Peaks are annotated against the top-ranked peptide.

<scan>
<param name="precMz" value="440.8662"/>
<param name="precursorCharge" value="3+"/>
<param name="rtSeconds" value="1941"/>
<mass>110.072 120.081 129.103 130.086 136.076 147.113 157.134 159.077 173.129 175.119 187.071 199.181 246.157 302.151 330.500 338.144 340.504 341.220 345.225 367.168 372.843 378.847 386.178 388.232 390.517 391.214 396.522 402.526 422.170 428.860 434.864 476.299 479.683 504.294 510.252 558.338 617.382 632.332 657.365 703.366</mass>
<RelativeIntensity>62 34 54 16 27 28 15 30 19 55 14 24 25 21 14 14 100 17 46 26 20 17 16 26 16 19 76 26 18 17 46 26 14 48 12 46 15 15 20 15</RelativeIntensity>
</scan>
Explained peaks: no ion series assigned
Top hit: unknown
Neutral mass: 1319.577 Da

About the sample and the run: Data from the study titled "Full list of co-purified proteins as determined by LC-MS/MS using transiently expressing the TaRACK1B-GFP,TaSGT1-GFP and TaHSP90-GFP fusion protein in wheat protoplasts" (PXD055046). The sample was prepared from Triticum aestivum. Conditions of this sample: material: protoplasts; genotype: transient expression of TaSGT1-GFP; treatment: bait TaSGT1-GFP; time: 16 h after transfection; extract: immunoprecipitation eluate. Proteolytic enzyme: trypsin. Fragmentation method: HCD.